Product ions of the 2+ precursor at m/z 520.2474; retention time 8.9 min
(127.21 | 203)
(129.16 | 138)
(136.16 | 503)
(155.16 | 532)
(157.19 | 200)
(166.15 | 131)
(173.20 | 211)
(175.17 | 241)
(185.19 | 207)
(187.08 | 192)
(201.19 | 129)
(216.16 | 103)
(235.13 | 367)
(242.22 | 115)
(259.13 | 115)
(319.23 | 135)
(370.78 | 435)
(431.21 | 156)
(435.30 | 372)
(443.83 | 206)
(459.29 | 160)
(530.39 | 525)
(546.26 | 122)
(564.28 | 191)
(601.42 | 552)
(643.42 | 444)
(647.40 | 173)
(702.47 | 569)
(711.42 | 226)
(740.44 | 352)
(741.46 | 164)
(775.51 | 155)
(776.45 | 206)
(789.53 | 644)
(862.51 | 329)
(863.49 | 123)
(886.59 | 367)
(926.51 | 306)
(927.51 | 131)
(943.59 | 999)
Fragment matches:
y1 +R	175.17
y3 +PY	435.30
y4 +E	564.28
y5 +M[Oxidation]	711.42
y7 +SQ	926.51
b2 +IS	201.19
b6	702.47
y1-H2O	157.19
y4-H2O	546.26
b4-NH3	459.29
a2	173.20
imm. Y	136.16
y7 13C	927.51
Plausible peptides:
1. ISQM[Oxidation]EPYR [high]
Monoisotopic mass: 1038.4804 Da
Cleavages seen: 7 of 7
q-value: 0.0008
Protein: ATPase family AAA domain-containing protein 3A homolog (551329, A0A7M7GJ41)
Species: Apis mellifera
Residues whose order the peaks leave open: none

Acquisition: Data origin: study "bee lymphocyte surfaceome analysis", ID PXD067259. The sample analysed here came from Apis mellifera. The sample: material: hemocytes; extract: cell-surface tryptic shaving peptides. The peptides come from proteins digested with trypsin. The instrument was Orbitrap Exploris 240, and the fragmentation method was HCD. The fragment scans are low resolution (about ±0.5 m/z).